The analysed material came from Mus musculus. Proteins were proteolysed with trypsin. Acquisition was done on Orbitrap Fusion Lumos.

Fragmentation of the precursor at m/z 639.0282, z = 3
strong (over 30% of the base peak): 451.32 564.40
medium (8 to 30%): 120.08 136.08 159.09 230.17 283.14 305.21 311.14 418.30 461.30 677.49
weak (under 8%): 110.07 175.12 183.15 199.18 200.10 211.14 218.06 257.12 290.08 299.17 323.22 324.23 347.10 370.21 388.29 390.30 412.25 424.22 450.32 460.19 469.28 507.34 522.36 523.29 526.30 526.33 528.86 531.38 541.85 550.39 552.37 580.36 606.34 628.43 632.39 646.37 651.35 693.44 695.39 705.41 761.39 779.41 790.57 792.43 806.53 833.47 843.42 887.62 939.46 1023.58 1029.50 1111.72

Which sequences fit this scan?
YFLVGAGAIGC[+57.0215]ELLK[+304.2071] (prob. 99%)

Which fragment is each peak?
  120.08 imm F
  136.08 imm Y
  200.10 int(AGA)
  218.06 int(GC[+57.0215])
  257.12 int(GAGA)
  283.14 a(2)
  290.08 int(C[+57.0215]E)
  299.17 int(GAIG)
  305.21 cleaved tag
  311.14 b(2)
  347.10 int(GC[+57.0215]E)
  424.22 b(3)
  451.32 y(1)
  460.19 int(IGC[+57.0215]E)
  523.29 b(4)
  564.40 y(2)
  651.35 b(6)
  677.49 y(3)
  761.39 b(8)-H2O
  779.41 b(8)
  806.53 y(4)
  1023.58 y(6)